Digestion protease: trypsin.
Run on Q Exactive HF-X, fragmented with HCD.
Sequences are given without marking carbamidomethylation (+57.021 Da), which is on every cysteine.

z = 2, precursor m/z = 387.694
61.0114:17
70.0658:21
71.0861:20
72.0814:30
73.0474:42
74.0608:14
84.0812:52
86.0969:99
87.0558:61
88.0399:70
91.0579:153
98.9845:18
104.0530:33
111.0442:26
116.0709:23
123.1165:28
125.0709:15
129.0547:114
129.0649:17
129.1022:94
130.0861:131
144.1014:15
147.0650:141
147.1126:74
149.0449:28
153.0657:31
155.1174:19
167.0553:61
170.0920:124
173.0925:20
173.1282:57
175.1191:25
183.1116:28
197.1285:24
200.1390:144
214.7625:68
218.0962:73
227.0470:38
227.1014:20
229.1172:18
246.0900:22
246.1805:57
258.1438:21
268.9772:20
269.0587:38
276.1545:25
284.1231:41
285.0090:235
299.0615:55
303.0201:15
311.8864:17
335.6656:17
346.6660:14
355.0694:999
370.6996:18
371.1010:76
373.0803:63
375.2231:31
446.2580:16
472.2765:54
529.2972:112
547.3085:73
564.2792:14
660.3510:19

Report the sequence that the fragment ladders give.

Neutral mass 773.373 Da (precursor m/z 387.694, 2+).

Series: y; read from: C-terminus; start: water plus a proton (19.018):
y1 147.1126: +128.0948 = K
y2 246.1805: +99.0679 = V
y3 375.2231: +129.0426 = E
y4 472.2765: +97.0534 = P
y5 529.2972: +57.0207 = G
Gap between the last y ion and the whole peptide (MH+): 245.08 = perhaps M + N (order unknown)

Putting the steps together: <gap 245.08>GPEVK. This is not a full sequence.

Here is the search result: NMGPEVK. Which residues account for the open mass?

The gap of 245.08 is NM, calculated 245.083.
Its calculated mass is 773.374 Da, and the precursor gives 773.373.

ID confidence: near certain, 99%
Peak assignments:
70.0658: imm. P
72.0814: imm. V
84.0812: imm. K-NH3
87.0558: a1
104.0530: imm. M
129.1022: y1-H2O
130.0861: y1-NH3
147.1126: y1
218.0962: a2
246.0900: b2
246.1805: y2
375.2231: y3
472.2765: y4
529.2972: y5